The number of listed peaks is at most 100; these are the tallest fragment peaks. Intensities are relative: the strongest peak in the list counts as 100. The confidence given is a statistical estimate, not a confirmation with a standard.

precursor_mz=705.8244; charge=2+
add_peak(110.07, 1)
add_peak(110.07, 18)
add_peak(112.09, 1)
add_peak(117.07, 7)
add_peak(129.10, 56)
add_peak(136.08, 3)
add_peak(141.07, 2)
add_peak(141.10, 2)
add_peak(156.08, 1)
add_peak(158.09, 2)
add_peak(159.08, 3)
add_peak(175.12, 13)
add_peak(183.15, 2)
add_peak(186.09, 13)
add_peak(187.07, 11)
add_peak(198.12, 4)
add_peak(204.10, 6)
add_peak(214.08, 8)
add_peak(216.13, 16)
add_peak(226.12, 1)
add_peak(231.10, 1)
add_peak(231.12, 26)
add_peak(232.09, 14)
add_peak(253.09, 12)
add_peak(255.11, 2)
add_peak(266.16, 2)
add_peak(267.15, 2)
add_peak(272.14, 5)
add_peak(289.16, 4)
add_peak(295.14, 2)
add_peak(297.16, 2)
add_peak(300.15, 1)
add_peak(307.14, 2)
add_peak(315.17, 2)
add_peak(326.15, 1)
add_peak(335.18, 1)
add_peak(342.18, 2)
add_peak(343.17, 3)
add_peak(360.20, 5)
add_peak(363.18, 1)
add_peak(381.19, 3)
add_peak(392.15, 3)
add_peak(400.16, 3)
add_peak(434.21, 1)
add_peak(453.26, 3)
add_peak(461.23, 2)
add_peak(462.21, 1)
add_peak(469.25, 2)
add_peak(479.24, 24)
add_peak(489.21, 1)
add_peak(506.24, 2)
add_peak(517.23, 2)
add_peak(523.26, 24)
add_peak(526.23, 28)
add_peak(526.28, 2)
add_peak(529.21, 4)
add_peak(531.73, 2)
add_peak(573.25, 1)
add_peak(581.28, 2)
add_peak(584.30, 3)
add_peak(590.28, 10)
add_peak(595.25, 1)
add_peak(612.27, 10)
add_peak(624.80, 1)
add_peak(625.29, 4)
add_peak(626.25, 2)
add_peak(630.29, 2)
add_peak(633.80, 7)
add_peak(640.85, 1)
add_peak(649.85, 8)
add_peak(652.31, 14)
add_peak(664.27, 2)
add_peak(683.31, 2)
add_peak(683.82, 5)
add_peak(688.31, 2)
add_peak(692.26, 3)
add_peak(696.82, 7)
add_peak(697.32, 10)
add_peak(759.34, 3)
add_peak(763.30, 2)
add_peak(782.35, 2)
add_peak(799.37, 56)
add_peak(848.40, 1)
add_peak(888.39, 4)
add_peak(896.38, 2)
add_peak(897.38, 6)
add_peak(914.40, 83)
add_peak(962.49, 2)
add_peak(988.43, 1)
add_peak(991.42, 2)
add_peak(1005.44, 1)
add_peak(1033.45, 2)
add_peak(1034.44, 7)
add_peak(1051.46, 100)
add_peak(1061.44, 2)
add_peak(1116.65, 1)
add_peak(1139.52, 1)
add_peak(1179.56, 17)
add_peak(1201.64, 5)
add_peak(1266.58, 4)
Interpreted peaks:
175.12 → y1
289.16 → y2
360.20 → y3
664.27 → y5
158.09 → y1-NH3
272.14 → y2-NH3
343.17 → y3-NH3
888.39 → y7-H2O
462.21 → y8-H3PO4 2+
526.28 → y9-H3PO4 2+
896.38 → b7-NH3
1033.45 → b8-NH3
517.23 → b8-NH3 2+
696.82 → parent-NH3 2+
110.07 → Imm-H
112.09 → Imm-R-NH3
697.32 → parent-NH3 2+ isotope
897.38 → b7-NH3 isotope
Possible sequences:
* FIKDNKS(ph)HANR isolated at M+1	0.70
* FIKDN(deam)KS(ph)HANR	0.15
The extra dalton could be deamidation or an isotope peak.
Precursor neutral mass: 1409.634 Da (M+1 peak)

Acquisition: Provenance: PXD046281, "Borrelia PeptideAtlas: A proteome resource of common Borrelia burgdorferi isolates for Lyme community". The sample under study is from Borreliella burgdorferi. The sample: run type: fraction series; strain: B31-5A4; extract: total proteome, high pH reversed-phase fractionation; fraction: fraction 8.